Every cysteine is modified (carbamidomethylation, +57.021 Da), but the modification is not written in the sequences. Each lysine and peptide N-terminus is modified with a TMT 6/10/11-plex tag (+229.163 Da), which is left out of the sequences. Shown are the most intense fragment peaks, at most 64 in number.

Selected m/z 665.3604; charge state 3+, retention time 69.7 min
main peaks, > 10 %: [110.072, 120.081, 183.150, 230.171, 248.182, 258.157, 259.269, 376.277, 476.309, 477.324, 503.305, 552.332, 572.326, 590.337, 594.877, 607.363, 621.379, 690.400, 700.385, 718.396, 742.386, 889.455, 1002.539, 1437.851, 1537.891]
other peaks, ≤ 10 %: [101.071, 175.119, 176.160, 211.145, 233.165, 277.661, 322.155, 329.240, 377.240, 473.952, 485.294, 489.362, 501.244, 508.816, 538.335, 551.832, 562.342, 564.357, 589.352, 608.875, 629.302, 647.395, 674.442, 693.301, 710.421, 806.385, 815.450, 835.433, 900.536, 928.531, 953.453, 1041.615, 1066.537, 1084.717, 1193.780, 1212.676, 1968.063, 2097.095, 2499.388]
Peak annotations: {"175.119": "y(1)", "322.155": "y(2)", "693.301": "y(5)", "806.385": "y(6)", "953.453": "y(7)", "1066.537": "y(8)", "329.240": "b(1)", "503.305": "b(3)", "590.337": "b(4)", "718.396": "b(5)", "815.450": "b(6)", "928.531": "b(7)", "1041.615": "b(8)", "258.157": "y(2)-CH4SO", "501.244": "y(4)-CH4SO", "629.302": "y(5)-CH4SO", "742.386": "y(6)-CH4SO", "889.455": "y(7)-CH4SO", "1002.539": "y(8)-CH4SO", "1212.676": "y(10)-CH4SO", "485.294": "b(3)-H2O", "572.326": "b(4)-H2O", "700.385": "b(5)-H2O", "562.342": "a(4)", "690.400": "a(5)", "900.536": "a(7)", "101.071": "imm Q", "120.081": "imm F", "230.171": "intact tag"}
Peptide call: VSSSQPILFLQQDM(ox)R
ID confidence: confident, 99%
PTMs: oxidation on M14
Theoretical neutral mass: 1993.0506 Da
Matched intensity: 47%
Cleavages seen: 11 of 14
Protein match: Putative methyltransferase YqeM (yqeM, P54458)
Precursor neutral mass: 1993.059 Da
Order not fixed by the main ion series: Q11-D13

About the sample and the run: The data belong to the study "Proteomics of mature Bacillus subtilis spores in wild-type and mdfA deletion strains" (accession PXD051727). Sample species: Bacillus subtilis PY79. Conditions of this sample: strain: PY79; material: mature spores; extract: high pH reversed-phase peptide fraction; fraction: 6. Digestion protease: trypsin. Instrument of acquisition: Orbitrap Fusion.